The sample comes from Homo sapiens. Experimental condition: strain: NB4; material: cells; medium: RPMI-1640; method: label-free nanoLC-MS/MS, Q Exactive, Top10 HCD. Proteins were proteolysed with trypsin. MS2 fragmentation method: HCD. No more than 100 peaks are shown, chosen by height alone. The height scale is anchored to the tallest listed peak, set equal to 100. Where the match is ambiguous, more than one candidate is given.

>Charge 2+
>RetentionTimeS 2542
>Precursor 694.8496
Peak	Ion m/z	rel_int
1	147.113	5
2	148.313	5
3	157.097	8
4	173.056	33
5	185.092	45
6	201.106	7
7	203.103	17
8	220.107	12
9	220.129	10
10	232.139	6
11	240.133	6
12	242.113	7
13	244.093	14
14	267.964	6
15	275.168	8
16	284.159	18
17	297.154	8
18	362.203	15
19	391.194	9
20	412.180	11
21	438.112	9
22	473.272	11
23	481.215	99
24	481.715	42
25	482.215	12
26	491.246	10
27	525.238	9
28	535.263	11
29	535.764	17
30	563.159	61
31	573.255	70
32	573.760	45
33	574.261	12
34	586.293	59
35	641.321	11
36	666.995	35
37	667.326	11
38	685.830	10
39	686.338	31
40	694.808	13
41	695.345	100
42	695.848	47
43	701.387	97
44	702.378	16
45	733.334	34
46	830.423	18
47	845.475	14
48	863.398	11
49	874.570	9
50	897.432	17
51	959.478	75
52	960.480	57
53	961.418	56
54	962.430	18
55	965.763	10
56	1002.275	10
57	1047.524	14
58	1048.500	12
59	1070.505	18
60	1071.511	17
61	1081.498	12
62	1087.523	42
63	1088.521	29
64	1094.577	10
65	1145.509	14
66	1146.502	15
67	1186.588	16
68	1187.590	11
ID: TTVQQ(+0.98)EPLESGAK
How sure: near certain
Modified residues: deamidation on Q5
Theoretical neutral mass: 1387.6831 Da
Precursor mass error: +1.1 ppm
Share of listed intensity explained: 33%
Bonds covered: 9 of 12
Protein match: YLP motif-containing protein 1 (YLPM1, P49750)
Precursor neutral mass: 1387.685 Da
Residues whose order the peaks leave open: P7-L8, G11-A12
Identified fragments: 147.113: y1, 185.092: b2-H2O, 203.103: b2, 275.168: y3, 284.159: b3-H2O, 362.203: y4, 491.246: y5, 535.263: y10-H2O(2+), 686.338: precursor-NH3(2+), 701.387: y7, 830.423: y8, 959.478: y9, 960.480: y9+i, 1070.505: y10-NH3, 1071.511: y10-NH3+i, 1087.523: y10, 1088.521: y10+i, 1186.588: y11, 1187.590: y11+i